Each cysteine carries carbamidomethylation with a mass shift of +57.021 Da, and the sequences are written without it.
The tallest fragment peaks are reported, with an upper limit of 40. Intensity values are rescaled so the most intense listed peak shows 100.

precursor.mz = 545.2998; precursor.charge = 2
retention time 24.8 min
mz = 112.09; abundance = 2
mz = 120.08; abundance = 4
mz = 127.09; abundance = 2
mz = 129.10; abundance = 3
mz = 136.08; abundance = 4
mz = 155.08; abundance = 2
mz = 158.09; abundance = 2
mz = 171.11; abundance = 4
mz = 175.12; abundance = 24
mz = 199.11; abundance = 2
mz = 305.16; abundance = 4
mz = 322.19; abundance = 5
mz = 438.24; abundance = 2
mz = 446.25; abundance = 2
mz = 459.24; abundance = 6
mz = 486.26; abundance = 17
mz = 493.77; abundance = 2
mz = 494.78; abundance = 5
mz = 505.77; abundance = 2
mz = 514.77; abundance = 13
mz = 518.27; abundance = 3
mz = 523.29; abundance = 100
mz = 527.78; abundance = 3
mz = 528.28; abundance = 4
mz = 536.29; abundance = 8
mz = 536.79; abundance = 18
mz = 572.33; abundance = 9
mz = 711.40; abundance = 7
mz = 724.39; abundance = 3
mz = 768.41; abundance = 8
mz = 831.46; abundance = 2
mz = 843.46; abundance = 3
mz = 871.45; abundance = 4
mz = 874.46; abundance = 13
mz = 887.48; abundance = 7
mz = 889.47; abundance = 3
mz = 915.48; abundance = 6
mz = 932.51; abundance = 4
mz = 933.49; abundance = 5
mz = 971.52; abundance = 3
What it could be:
* TPYRLHFR	high, 99%
PTMs: none
Formula: C51H76N16O11
Calculated mass: 1088.5879 Da
Mass error: -2.7 ppm
Backbone bonds with an ion: 6 of 7
Taxon: Flavobacterium johnsoniae
Order taken from the database: Y3-R4
Annotation: imm. R-NH3 112.09; imm. F 120.08; imm. Y 136.08; y1-NH3 158.09; a2 171.11; y1 175.12; b2 199.11; y2-NH3 305.16; y2 322.19; y6 2+ 446.25; y3 459.24; y7-NH3 2+ 486.26; y7 2+ 494.78; b4 518.27; p-H2O 2+ 536.29; p-NH3 2+ 536.79; y4 572.33; y5-NH3 711.40; b6 768.41; y6-NH3 874.46; a7 887.48; b7 915.48; y7-NH3 971.52

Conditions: Sample species: Flavobacterium johnsoniae UW101. The sample: strain: UW101; extract: SDS-PAGE gel bands, trypsin digest. Proteolytic enzyme: trypsin. The mass spectrometer was Orbitrap Fusion Lumos.